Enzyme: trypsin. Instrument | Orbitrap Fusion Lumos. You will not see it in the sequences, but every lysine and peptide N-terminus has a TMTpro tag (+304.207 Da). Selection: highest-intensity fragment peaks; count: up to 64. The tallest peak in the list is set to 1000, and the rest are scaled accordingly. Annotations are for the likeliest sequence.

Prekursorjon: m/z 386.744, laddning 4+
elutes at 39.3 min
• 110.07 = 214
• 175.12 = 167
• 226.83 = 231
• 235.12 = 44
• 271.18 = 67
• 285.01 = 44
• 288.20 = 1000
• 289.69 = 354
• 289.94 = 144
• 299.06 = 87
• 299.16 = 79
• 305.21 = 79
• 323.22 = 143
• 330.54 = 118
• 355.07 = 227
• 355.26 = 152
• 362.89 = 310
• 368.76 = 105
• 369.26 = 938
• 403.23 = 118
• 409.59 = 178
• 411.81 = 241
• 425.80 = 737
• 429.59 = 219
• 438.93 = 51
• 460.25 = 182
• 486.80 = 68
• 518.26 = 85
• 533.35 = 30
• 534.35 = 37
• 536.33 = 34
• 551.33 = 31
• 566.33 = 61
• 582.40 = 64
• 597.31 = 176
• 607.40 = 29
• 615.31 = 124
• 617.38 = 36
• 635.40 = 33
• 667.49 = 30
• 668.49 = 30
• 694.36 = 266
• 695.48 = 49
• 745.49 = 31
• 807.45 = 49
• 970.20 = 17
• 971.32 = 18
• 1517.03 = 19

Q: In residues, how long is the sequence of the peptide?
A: Length: 8 residues.

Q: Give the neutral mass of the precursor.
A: From (m/z − 1.00728) × 4 we get 1542.947 Da.

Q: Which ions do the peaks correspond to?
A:
y1 +R 175.12
y2 +I 288.20
y3 +D 403.23
y4 +G 460.25
y5 +H 597.31
y5(2+) 299.16
y6 +P 694.36
y7 +I 807.45
b1(2+) +K 369.26
b2(2+) +I 425.80
y2-NH3 271.18
b4-NH3(2+) 534.35
internal-PH 235.12
immonium H 110.07
intact tag 305.21

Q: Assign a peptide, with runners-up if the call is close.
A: KIPHGDIR
Probability correct: 99%

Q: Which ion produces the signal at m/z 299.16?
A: The signal at m/z 299.16 is annotated y5(2+): the last 5 residues (HGDIR), charge 2+.

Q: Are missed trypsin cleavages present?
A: Missed cleavages: 1; C-terminal to K1.

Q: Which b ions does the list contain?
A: b1 and b2.

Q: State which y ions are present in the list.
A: y1, y2, y3, y4, y5, y6 and y7.